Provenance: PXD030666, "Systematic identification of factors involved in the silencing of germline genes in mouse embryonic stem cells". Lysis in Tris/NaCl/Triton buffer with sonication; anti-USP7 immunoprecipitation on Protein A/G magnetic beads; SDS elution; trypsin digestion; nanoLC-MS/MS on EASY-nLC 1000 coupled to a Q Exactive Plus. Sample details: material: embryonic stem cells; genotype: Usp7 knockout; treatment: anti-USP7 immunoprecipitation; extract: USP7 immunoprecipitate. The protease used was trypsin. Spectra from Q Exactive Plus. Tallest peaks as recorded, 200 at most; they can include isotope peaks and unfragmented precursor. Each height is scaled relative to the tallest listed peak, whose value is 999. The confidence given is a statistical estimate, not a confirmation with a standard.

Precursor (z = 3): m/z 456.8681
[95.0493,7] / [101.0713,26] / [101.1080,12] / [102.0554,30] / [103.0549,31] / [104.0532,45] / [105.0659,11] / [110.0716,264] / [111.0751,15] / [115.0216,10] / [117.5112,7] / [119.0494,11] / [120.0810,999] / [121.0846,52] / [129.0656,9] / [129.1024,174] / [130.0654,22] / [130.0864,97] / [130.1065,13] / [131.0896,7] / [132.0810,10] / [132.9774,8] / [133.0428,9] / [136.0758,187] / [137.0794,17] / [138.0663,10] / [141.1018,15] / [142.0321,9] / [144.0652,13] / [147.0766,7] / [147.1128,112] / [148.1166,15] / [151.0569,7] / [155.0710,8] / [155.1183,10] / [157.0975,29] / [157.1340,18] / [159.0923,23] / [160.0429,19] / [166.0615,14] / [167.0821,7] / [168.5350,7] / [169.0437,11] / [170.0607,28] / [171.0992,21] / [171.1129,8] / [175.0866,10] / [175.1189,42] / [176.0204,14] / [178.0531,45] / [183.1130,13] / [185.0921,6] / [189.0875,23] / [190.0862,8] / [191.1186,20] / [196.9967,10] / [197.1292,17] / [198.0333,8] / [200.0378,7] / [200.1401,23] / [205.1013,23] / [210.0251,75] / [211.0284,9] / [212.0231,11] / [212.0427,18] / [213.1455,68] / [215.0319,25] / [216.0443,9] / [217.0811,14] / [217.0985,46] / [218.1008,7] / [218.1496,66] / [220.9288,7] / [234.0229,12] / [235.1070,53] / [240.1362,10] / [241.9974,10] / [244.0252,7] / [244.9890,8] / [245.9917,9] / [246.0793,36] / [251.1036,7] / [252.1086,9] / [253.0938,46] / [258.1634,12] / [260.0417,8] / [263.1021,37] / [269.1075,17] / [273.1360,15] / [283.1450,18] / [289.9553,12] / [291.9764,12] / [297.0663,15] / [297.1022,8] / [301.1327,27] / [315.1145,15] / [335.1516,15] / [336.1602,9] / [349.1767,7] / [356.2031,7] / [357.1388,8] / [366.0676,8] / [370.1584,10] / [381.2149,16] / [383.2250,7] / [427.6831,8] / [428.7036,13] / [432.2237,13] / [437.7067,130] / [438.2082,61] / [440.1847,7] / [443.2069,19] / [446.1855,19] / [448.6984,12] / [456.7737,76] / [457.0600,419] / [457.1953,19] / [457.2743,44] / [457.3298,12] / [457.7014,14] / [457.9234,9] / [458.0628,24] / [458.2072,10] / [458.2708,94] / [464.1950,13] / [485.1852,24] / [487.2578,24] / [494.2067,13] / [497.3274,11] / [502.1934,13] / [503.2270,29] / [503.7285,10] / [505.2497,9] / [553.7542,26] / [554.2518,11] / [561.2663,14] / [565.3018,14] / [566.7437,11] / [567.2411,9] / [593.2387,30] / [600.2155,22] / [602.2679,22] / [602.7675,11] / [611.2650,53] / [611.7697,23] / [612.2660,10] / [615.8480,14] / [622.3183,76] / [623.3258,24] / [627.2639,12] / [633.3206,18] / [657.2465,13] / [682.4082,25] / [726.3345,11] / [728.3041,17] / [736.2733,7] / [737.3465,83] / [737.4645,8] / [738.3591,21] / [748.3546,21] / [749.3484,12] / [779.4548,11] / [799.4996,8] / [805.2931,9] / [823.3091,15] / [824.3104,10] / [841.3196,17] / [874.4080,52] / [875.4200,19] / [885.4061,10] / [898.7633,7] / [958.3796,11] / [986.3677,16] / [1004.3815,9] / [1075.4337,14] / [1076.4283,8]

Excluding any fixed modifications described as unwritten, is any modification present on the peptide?
None.

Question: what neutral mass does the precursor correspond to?
Multiplying (m/z − 1.00728) by 3 gives a neutral mass of 1367.582 Da.

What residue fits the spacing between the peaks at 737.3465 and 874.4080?
A difference of 137.0615 is observed; it matches histidine (H), residue mass 137.0589.

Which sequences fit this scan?
1) FDTMHDGPSYAK 99%

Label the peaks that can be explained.
y_1 = 147.1128, y_2 = 218.1496, y_3 = 381.2149, y_5 = 565.3018, y_6 = 622.3183, y_7 = 737.3465, y_8 = 874.4080, y_8++ = 437.7067, y_9++ = 503.2270, y_10++ = 553.7542, y_11++ = 611.2650, b_2 = 263.1021, y_1-H2O = 129.1024, y_1-NH3 = 130.0864, y_2-H2O = 200.1401, y_8-H2O++ = 428.7036, y_11-H2O++ = 602.2679, a_2 = 235.1070, a_3 = 336.1602, internal PS-CO = 157.0975, internal PS-H2O = 167.0821, internal PS = 185.0921, internal DT-CO = 189.0875, internal DT = 217.0811, internal SY = 251.1036, internal HD = 253.0938, internal MH = 269.1075, internal DGPS = 357.1388, internal DTMH = 485.1852, imm K = 101.1080, imm M = 104.0532, imm H = 110.0716, imm F = 120.0810, imm Y = 136.0758, imm H isotope = 111.0751, imm F isotope = 121.0846, y_1-H2O isotope = 130.1065, y_1-NH3 isotope = 131.0896, imm Y isotope = 137.0794, y_1 isotope = 148.1166, y_8++ isotope = 438.2082, y_9++ isotope = 503.7285, y_10++ isotope = 554.2518, y_11-H2O++ isotope = 602.7675, y_11++ isotope = 611.7697, y_11++ 2nd isotope = 612.2660, y_6 isotope = 623.3258

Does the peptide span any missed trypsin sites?
None were missed.

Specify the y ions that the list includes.
y1, y2, y3, y5, y6, y7, y8, y9, y10 and y11.

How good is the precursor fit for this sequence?
A theoretical m/z of 456.8678 puts the error at +0.6 ppm.

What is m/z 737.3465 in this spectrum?
Peak at m/z 737.3465, assigned y_7: the last 7 residues (DGPSYAK), charge 1+.